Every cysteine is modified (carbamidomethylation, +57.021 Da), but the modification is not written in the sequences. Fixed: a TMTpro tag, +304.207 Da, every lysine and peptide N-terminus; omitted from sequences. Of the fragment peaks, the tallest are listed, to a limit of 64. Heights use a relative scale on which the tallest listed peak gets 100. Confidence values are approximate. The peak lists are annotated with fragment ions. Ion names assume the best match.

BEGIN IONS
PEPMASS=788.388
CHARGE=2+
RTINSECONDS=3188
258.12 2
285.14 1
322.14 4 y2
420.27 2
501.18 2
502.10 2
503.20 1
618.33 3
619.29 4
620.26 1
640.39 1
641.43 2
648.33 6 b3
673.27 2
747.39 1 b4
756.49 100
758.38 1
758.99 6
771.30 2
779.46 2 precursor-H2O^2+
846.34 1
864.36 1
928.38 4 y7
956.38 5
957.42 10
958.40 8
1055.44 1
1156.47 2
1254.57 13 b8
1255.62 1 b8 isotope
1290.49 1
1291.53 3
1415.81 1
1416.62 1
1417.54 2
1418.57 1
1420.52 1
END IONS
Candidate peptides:
* DLDVTYQDM(ox)R, 90%
Mods: oxidation on M9
Matched intensity: 15%
Backbone bonds with an ion: 3 of 9
From protein: ESAT-6-like protein (KY5_4649, A0A291QDU2)
Residues: 4-13
Taxon: Streptomyces formicae
Observed mass: 1574.761 Da

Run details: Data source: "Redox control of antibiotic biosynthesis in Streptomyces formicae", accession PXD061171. organism=Streptomyces formicae. Recorded for this sample: material: whole-cell biomass; medium: SFM agar; time: 5 days growth. The protein sample was treated with trypsin for digestion. MS instrument: Orbitrap Eclipse | fragmentation: CID. Fragment masses are of low resolution, good to about 0.5 m/z.